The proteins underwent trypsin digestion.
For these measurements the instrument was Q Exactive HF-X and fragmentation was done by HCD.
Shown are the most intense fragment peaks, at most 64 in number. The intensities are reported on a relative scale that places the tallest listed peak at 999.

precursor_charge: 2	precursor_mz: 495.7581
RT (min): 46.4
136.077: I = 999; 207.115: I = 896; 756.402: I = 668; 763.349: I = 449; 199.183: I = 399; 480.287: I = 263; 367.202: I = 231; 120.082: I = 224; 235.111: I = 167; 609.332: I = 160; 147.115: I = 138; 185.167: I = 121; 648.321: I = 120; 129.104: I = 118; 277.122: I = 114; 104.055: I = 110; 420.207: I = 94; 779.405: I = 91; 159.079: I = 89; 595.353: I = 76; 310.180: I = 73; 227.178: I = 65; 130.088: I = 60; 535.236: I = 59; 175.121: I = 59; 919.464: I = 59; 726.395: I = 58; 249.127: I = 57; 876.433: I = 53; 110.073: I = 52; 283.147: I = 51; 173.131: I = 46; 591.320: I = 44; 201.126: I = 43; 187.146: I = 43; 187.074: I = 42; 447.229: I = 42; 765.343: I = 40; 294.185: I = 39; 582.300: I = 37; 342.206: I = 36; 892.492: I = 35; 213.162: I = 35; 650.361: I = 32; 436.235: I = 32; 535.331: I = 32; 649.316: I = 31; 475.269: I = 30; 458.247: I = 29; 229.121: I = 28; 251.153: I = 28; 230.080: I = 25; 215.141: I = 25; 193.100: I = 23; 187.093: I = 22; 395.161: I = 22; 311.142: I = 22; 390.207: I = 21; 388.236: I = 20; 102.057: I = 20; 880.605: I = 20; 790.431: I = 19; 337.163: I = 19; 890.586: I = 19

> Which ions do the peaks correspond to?
y1 +K (147.115); y2 +Y (310.180); y3 +G (367.202); y4 +I (480.287); y5 +E (609.332); y6 +F (756.402); y7 +Y (919.464); b2 +AY (235.111); y1-H2O (129.104); y1-NH3 (130.088); y5-H2O (591.320); a2 (207.115); int. FE-CO (249.127); int. FE (277.122); int. YF-CO (283.147); int. YF (311.142); int. FEI (390.207); int. FEIG (447.229); immonium E (102.057); immonium F (120.082); immonium Y (136.077)

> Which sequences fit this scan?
{"AYFEIGYK": 0.99}
Another precursor seems to contribute: LIDLDNMR (2+, m/z 495.26): y1 (175.121); b2 (227.178); b3 (342.206); y3 (420.207); y4 (535.236); y5 (648.321); y6 (763.349); y7 (876.433)